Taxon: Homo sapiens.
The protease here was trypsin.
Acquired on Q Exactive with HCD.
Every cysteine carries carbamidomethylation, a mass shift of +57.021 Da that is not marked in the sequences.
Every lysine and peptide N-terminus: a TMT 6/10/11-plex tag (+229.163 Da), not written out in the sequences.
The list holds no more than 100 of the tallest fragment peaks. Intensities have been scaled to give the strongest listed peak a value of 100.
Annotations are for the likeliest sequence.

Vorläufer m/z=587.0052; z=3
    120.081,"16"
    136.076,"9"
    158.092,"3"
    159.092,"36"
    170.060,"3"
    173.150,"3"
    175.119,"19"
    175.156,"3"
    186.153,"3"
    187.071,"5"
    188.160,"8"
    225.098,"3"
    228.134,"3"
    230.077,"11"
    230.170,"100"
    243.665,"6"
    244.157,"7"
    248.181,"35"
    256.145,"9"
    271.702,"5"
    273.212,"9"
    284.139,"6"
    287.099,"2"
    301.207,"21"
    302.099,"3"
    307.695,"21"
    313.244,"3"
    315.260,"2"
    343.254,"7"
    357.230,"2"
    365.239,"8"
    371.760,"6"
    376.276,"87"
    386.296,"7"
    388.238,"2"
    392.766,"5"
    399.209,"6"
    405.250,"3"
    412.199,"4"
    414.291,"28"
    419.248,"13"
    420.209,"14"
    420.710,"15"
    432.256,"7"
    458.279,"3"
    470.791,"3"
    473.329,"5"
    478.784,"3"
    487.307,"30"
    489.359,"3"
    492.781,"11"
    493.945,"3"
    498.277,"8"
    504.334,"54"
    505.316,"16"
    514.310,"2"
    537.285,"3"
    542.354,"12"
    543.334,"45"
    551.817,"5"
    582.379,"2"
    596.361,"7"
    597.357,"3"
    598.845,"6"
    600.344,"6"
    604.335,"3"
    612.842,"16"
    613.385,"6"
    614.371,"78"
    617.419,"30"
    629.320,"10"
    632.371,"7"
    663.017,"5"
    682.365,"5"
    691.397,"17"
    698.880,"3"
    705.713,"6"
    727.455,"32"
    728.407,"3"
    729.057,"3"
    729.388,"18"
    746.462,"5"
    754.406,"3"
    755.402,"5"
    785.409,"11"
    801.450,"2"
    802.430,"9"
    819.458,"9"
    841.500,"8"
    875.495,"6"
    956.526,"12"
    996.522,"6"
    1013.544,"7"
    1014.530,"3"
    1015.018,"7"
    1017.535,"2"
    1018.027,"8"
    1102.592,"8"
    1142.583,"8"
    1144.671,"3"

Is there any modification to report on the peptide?
Nope.

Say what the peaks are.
{"376.28": "y1 +K", "504.33": "y2 +Q", "617.42": "y3 +L", "746.46": "y4 +E", "301.21": "b1 +A", "414.29": "b2 +I", "543.33": "b3 +E", "614.37": "b4 +A", "727.46": "b5 +L", "841.50": "b6 +N", "956.53": "b7 +D", "1013.54": "b8 +G", "1142.58": "b9 +E", "487.31": "y2-17", "244.16": "y2-17(2+)", "596.36": "b4-18", "996.52": "b8-17", "273.21": "a1", "386.30": "a2", "187.07": "int(GE)", "228.13": "int(LN)", "230.08": "int(ND)", "287.10": "int(NDG)", "302.10": "int(DGE)", "230.17": "intact tag"}

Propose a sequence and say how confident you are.
1. AIEALNDGELQK (99%)

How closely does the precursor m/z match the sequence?
The calculated m/z equals 587.0049; accordingly, the error equals +0.5 ppm.

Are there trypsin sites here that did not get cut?
No site was missed.

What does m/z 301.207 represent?
The identity of the m/z 301.207 peak is b1: the first residue (A), charge 1+.